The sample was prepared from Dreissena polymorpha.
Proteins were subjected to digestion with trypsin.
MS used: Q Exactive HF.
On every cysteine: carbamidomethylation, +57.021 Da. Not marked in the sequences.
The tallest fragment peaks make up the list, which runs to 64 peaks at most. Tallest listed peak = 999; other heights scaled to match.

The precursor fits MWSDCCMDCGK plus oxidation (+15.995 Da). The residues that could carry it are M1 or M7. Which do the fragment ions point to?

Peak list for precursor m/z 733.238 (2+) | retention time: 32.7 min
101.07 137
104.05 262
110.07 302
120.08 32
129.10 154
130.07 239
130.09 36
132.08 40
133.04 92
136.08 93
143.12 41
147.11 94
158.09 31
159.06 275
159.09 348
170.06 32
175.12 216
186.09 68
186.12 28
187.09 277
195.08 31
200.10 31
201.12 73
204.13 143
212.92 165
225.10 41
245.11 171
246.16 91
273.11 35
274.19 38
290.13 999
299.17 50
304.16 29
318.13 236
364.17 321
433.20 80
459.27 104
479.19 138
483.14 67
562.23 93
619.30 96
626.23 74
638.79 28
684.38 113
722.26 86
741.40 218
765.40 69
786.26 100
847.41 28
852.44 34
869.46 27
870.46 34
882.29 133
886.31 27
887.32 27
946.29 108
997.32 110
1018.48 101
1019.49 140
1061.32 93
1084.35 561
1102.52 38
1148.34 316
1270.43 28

The modified residue is M7: MWSDCCM(+15.99)DCGK. Agreement with b2 at 318.13, y7 at 946.29 and y9 at 1148.34 is found for M7 but not for M1.

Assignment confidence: 0.99
Labelled peaks:
ion	m/z
immonium M	104.05
y1-H2O	129.10
y1-NH3	130.09
immonium C(cam)	133.04
y1	147.11
immonium W	159.09
y2-H2O	186.12
y2	204.13
a2	290.13
b2	318.13
y3	364.17
y4	479.19
y5-CH4SO	562.23
y5	626.23
y6-CH4SO	722.26
y6	786.26
y7-CH4SO	882.29
y7	946.29
y8-CH4SO	997.32
y8	1061.32
y9-CH4SO	1084.35
y9	1148.34
y10-CH4SO	1270.43
Another precursor seems to contribute: MAM(+15.99)SADMAGGSGGGQQGPQGQVR, 3+, precursor 731.99. Ions: y1 175.12, y2 274.19, y4 459.27, y6 684.38, y7 741.40, y8 869.46